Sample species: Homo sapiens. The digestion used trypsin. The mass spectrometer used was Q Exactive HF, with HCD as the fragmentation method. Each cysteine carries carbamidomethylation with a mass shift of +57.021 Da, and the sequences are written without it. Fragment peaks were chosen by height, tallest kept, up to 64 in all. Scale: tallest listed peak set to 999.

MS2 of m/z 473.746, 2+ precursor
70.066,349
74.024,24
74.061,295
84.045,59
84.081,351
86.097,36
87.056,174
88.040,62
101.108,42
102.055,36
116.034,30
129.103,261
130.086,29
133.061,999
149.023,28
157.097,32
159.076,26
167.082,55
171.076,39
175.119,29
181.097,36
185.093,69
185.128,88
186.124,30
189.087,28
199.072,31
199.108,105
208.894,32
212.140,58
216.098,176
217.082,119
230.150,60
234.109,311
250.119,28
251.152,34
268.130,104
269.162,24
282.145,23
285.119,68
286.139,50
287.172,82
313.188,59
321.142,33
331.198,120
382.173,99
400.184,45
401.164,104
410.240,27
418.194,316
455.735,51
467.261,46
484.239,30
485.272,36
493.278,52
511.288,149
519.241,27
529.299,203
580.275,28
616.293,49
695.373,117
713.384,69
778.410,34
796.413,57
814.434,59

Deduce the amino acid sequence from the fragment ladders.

The precursor at m/z 473.746 with charge 2+ has a neutral mass of 945.477 Da.

y ladder (C-terminus first), start = water + proton (19.018):
y1 133.061: +114.043 = N
y2 234.109: +101.048 = T
y3 321.142: +87.033 = S
y4 418.194: +97.052 = P
y5 519.241: +101.047 = T
y6 616.293: +97.052 = P
MH+ exceeds the last y ion by 330.19, corresponding to an unassigned stretch

Reading the b ions from the N-terminus, with a proton (1.007) as the start:
b2 230.150: +229.143 = a gap consistent with K + T
b3 331.198: +101.048 = T
b5 529.299: +198.101 = a gap consistent with P + T
b7 713.384: +184.085 = a gap consistent with P + S
b8 814.434: +101.050 = T
Mass difference, last b ion to MH+ minus H2O: 114.04 = N

Together the steps give <229.143>TPTPSTN, with each open stretch written as its mass.

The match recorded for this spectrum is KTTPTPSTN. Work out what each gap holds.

Gap 229.143 -> KT (229.143)
The whole peptide comes to 945.477 Da, against 945.477 measured.

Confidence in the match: secure
Identified fragments:
imm. P	70.066
imm. T	74.061
imm. K-NH3	84.081
imm. N	87.056
a_1+	101.108
y_1-NH3+	116.034
y_1+	133.061
int PS-CO	157.097
int PS-H2O	167.082
int ST-H2O	171.076
int TP-H2O	181.097
int PS	185.093
int ST	189.087
int TP	199.108
b_2-H2O+	212.140
y_2-H2O+	216.098
y_2-NH3+	217.082
b_2+	230.150
y_2+	234.109
int TPS-H2O	268.130
int TPS	286.139
b_3-H2O+	313.188
y_3+	321.142
b_3+	331.198
y_4-H2O+	400.184
y_4-NH3+	401.164
b_4-H2O+	410.240
y_4+	418.194
int PTPST	484.239
b_5-H2O+	511.288
y_5+	519.241
b_5+	529.299
y_6+	616.293
b_7-H2O+	695.373
b_7+	713.384
b_8-H2O+	796.413
b_8+	814.434